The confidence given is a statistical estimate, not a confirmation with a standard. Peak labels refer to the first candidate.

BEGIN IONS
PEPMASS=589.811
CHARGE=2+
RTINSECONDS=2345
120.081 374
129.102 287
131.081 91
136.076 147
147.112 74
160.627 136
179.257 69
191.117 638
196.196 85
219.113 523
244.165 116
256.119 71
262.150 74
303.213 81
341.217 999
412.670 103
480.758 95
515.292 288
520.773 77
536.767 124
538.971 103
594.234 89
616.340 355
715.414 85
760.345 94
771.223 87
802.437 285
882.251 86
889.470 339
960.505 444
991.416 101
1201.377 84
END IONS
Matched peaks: 147.112 (y1), 303.213 (y2), 515.292 (y4), 616.340 (y5), 715.414 (y6), 802.437 (y7), 889.470 (y8), 960.505 (y9), 480.758 (y9(2+)), 219.113 (b2), 129.102 (y1-18), 191.117 (a2), 120.081 (immonium F)
Plausible peptides:
1. AFASSVTPDRK 0.99
PTMs: none
Backbone bonds with an ion: 8 of 10
Protein: Dynein axonemal heavy chain 7 (DNAH7, Q8WXX0)
Protein's organism: Homo sapiens
Residues whose order the peaks leave open: A1-F2, P8-D9

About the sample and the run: This one is from Homo sapiens. Conditions of this sample: material: ejaculated spermatozoa. Proteins were cut into peptides with trypsin. The technique used to fragment the peptides was HCD.